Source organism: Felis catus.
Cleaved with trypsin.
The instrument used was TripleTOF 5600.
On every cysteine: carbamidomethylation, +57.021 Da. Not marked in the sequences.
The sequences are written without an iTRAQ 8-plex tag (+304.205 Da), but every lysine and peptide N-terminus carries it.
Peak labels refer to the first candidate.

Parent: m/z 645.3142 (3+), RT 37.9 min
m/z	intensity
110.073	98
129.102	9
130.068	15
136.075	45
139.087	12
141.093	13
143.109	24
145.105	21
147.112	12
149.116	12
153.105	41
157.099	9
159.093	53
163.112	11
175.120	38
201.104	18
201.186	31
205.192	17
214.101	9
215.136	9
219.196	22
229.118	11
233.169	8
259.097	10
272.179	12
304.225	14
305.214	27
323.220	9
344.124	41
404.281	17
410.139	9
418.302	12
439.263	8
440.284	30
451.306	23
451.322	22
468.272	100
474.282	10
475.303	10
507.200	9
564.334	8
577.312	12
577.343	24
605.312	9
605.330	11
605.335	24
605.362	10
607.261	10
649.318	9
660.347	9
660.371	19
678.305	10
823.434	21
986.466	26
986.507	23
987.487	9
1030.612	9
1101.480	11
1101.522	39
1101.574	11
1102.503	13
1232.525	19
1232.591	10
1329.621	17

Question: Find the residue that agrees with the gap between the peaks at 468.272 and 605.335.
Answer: Gap 137.063: histidine (H), residue mass 137.059.

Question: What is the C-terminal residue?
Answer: Residue: arginine (R).

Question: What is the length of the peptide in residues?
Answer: 11 residues in total.

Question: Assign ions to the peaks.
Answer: b1 = 468.272, immonium H = 110.073, immonium W = 159.093, immonium Y = 136.075, y7 = 1101.522, y1 = 175.120, a1 = 440.284, whole tag = 305.214, b2 = 605.335, a2 = 577.343, y6 = 986.507, y5 = 823.434, y4 = 660.371, y9 = 1329.621, y3 = 474.282, int MDY = 410.139, int YWWL = 649.318

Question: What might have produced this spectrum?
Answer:
  YHPMDYYWWLR, 0.99

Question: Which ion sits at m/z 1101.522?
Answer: The ion y7 accounts for m/z 1101.522: the last 7 residues (DYYWWLR), charge 1+.

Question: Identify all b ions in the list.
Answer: b1 and b2.

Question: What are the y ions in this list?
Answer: y1, y3, y4, y5, y6, y7 and y9.

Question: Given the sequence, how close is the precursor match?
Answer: The deviation from the calculated m/z of 645.3169 is -4.2 ppm.